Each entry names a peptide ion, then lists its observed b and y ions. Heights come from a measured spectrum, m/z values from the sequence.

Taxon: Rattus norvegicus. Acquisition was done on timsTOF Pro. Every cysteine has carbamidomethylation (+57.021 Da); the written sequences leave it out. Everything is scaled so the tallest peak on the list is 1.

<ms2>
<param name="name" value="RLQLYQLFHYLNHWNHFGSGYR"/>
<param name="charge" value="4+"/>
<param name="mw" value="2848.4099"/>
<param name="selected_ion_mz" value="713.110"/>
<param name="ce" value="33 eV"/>
<m_z>412.196 469.217 539.257 562.257 600.338 674.398 681.870 686.326 744.350 823.385 825.882 863.962 894.411 937.427 1014.024 1062.609</m_z>
<I>0.51 0.77 0.22 0.44 0.77 0.32 0.69 0.12 1.00 0.46 0.21 0.83 0.68 0.49 0.64 0.64</I>
<ion>"y7^2" "y8^2" "y5" "y9^2" "b9^2" "b5" "b10^2" "y6" "y12^2" "y7" "y13^2" "b13^2" "y14^2" "y8" "b15^2" "b8"</ion>
</ms2>

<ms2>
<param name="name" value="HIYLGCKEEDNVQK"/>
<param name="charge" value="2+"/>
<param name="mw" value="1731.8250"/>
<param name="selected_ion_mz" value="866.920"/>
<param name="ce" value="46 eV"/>
<m_z>251.150 275.171 414.214 488.283 872.445 989.490 1001.487 1482.689</m_z>
<I>0.36 0.67 1.00 0.60 0.76 0.64 0.36 0.57</I>
<ion>"b2" "y2" "b3" "y4" "b7" "y8" "b8" "y12"</ion>
</ms2>

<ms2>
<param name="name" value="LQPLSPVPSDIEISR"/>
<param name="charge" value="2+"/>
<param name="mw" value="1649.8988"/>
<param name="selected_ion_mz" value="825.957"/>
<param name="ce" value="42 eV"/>
<m_z>242.150 262.151 339.203 452.287 504.278 539.319 617.362 636.372 916.473 1015.542 1112.595 1199.627 1312.711 1409.763</m_z>
<I>0.34 0.66 0.41 0.56 0.27 0.08 0.46 0.31 1.00 0.48 0.56 0.67 0.40 0.41</I>
<ion>"b2" "y2" "b3" "b4" "y4" "b5" "y5" "b6" "y8" "y9" "y10" "y11" "y12" "y13"</ion>
</ms2>